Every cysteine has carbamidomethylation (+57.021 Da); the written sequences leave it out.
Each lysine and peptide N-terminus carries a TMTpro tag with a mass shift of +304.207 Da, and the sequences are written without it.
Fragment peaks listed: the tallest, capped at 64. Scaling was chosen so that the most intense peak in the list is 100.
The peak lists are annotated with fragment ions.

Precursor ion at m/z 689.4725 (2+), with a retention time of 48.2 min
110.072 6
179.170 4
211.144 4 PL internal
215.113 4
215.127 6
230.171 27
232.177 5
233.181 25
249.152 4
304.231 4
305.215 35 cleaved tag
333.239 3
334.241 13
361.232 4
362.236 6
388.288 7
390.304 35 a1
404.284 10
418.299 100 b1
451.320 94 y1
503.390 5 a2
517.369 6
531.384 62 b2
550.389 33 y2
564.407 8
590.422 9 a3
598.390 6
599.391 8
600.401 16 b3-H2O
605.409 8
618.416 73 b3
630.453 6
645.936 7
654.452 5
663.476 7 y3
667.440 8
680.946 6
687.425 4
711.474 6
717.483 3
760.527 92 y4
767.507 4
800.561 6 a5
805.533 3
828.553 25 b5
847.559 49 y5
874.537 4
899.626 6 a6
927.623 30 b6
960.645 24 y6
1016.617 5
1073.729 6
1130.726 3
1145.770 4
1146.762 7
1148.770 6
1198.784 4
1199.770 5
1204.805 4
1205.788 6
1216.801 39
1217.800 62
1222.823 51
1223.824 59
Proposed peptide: LLSPLVK, probability 50% / ILSPLVK, probability 50%
Leucine and isoleucine cannot be told apart here.

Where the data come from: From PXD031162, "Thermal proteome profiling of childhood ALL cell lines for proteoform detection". The sample is from Homo sapiens. Sample details: material: cells; health: childhood B cell precursor acute lymphoblastic leukemia; extract: soluble protein after heat treatment; fraction: 57. Digestion protease: trypsin. Instrument used: Q Exactive HF. Fragmentation used: HCD.